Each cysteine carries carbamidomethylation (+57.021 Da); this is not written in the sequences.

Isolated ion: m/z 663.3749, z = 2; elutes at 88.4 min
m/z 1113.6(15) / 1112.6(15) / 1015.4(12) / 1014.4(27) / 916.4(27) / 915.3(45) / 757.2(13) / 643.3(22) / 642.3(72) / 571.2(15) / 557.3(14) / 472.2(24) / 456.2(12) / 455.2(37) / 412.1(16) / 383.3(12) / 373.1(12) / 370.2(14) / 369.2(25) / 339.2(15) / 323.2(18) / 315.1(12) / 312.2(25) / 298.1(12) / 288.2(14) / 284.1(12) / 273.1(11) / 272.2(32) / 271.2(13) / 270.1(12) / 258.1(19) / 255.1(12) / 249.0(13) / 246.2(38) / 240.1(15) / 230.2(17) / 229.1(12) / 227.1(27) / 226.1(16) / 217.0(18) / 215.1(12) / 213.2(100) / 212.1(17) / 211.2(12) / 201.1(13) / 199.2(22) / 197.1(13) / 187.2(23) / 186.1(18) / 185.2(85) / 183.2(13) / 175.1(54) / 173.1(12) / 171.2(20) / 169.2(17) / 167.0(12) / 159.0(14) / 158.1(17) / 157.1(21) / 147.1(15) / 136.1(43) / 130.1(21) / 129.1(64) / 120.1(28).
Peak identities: 175.1 [y1], 246.2 [y2], 472.2 [y4], 642.3 [y6], 915.3 [y9], 1014.4 [y10], 1113.6 [y11], 557.3 [y11^2], 213.2 [b2], 312.2 [b3], 157.1 [y1-H2O], 229.1 [y2-NH3], 455.2 [y4-NH3], 185.2 [a2], 284.1 [a3], 383.3 [a4], 456.2 [y4-NH3 iso1], 643.3 [y6 iso1], 916.4 [y9 iso1], 1015.4 [y10 iso1]
Putative IDs:
1. VLVVGTDGIPEAR - near certain
Formula: C58H100N16O19
Calculated mass: 1324.7351 Da
Precursor mass error: +0.1 ppm
Share of listed intensity explained: 46%
Bond coverage: 7 of 12
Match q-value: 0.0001
Protein: D-allose-binding periplasmic protein (alsB, P39265)
Organism: Escherichia coli
Observed mass: 1324.735 Da
Order not shown by the fragments: V1-L2, G5-D7, G8-I9, P10-E11

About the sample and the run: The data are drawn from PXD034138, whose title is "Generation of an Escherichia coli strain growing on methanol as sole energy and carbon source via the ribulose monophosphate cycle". Material from Escherichia coli was analysed. Sample conditions: material: cells. The digesting enzyme was trypsin. Instrument: Orbitrap Fusion Lumos. Fragments were measured at unit resolution, so match them within 0.5 m/z.